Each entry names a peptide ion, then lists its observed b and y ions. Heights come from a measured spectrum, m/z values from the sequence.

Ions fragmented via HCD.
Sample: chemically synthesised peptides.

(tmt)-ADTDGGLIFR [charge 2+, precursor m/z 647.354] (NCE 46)
  mz=175.1190, y=100.0, ann=y1+
  mz=301.2073, y=23.0, ann=b1+
  mz=322.1874, y=17.0, ann=y2+
  mz=416.2343, y=51.0, ann=b2+
  mz=435.2714, y=6.0, ann=y3+
  mz=517.2819, y=15.0, ann=b3+
  mz=548.3555, y=3.0, ann=y4+
  mz=605.3770, y=3.0, ann=y5+
  mz=632.3089, y=43.0, ann=b4+
  mz=662.3984, y=63.0, ann=y6+
  mz=689.3303, y=25.0, ann=b5+
  mz=746.3518, y=96.0, ann=b6+
  mz=777.4254, y=5.0, ann=y7+
  mz=859.4359, y=15.0, ann=b7+
  mz=878.4730, y=12.0, ann=y8+

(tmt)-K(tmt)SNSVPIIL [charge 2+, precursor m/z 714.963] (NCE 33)
  mz=245.1860, y=11.0, ann=y2+
  mz=438.2712, y=12.0, ann=b4++
  mz=455.3228, y=16.0, ann=y4+
  mz=487.8054, y=76.0, ann=b5++
  mz=536.3318, y=21.0, ann=b6++
  mz=587.4281, y=2.0, ann=b1+
  mz=592.8738, y=100.0, ann=b7++
  mz=649.4158, y=47.0, ann=b8++
  mz=788.5031, y=1.0, ann=b3+
  mz=875.5351, y=5.0, ann=b4+
  mz=974.6035, y=26.0, ann=b5+
  mz=1184.7404, y=4.0, ann=b7+

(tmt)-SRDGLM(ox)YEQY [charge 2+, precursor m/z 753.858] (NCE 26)
  mz=182.0812, y=9.0, ann=y1+
  mz=310.1397, y=18.0, ann=y2+
  mz=439.1823, y=2.0, ann=y3+
  mz=453.2393, y=10.0, ann=b6++
  mz=473.3033, y=4.0, ann=b2+
  mz=534.7709, y=8.0, ann=b7++
  mz=588.3303, y=52.0, ann=b3+
  mz=599.2922, y=60.0, ann=b8++
  mz=602.2457, y=4.0, ann=y4+
  mz=663.3215, y=100.0, ann=b9++
  mz=749.2811, y=3.0, ann=y5+
  mz=758.4358, y=6.0, ann=b5+
  mz=905.4712, y=7.0, ann=b6+
  mz=919.3866, y=9.0, ann=y7+
  mz=1068.5345, y=6.0, ann=b7+
  mz=1197.5771, y=15.0, ann=b8+
  mz=1325.6357, y=3.0, ann=b9+

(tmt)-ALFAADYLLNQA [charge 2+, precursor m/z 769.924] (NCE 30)
  mz=218.1135, y=20.0, ann=y2+
  mz=332.1565, y=18.0, ann=y3+
  mz=414.2914, y=10.0, ann=b2+
  mz=445.2405, y=3.0, ann=y4+
  mz=561.3598, y=11.0, ann=b3+
  mz=632.3969, y=19.0, ann=b4+
  mz=703.4340, y=14.0, ann=b5+
  mz=818.4610, y=100.0, ann=b6+
  mz=981.5243, y=85.0, ann=b7+
  mz=1094.6084, y=77.0, ann=b8+
  mz=1207.6924, y=30.0, ann=b9+
  mz=1321.7354, y=10.0, ann=b10+

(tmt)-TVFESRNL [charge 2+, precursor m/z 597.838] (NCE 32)
  mz=331.2179, y=52.1, ann=b1+
  mz=402.2459, y=2.0, ann=y3+
  mz=430.2863, y=52.1, ann=b2+
  mz=489.2780, y=79.6, ann=y4+
  mz=577.3547, y=61.2, ann=b3+
  mz=618.3206, y=18.4, ann=y5+
  mz=706.3973, y=100.0, ann=b4+
  mz=765.3890, y=54.1, ann=y6+
  mz=793.4293, y=44.9, ann=b5+
  mz=864.4574, y=61.2, ann=y7+